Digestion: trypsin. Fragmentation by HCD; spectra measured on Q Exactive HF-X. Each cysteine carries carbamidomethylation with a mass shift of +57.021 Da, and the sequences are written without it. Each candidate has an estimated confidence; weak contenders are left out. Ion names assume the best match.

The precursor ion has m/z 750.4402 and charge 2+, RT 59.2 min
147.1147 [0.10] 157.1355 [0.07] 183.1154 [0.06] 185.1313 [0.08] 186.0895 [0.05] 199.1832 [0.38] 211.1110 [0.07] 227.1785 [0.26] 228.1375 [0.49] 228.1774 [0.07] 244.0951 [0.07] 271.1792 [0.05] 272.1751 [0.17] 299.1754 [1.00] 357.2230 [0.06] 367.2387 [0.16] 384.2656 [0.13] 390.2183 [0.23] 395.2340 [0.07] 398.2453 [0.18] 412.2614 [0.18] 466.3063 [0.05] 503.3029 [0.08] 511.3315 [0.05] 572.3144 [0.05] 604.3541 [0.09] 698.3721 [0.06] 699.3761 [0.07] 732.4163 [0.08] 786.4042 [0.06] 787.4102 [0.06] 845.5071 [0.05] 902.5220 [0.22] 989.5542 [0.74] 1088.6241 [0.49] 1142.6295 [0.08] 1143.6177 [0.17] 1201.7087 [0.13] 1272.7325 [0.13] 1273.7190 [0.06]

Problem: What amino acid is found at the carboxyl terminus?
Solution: Lysine, K.

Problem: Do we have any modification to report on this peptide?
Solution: No, none to report.

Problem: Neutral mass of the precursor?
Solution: 1498.866 Da [(m/z − 1.00728) × 2].

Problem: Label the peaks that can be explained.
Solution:
147.1147,y1
390.2183,y3
503.3029,y4
604.3541,y5
732.4163,y6
845.5071,y7
902.5220,y8
989.5542,y9
1088.6241,y10
1201.7087,y11
228.1375,b2
299.1754,b3
412.2614,b4
511.3315,b5
211.1110,b2-17
395.2340,b4-17
271.1792,a3
384.2656,a4
157.1355,int AL-28
185.1313,int AL
186.0895,int NA
398.2453,int NALV

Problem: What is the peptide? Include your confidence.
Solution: LNALVSGLQTIGWK, 0.90

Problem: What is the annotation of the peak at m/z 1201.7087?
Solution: The peak at m/z 1201.7087 is assigned to y11, which represents the last 11 residues (LVSGLQTIGWK), charge 1+.

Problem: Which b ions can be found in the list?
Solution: b2, b3, b4 and b5.

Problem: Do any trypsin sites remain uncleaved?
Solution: No.

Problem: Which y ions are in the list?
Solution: y1, y3, y4, y5, y6, y7, y8, y9, y10 and y11.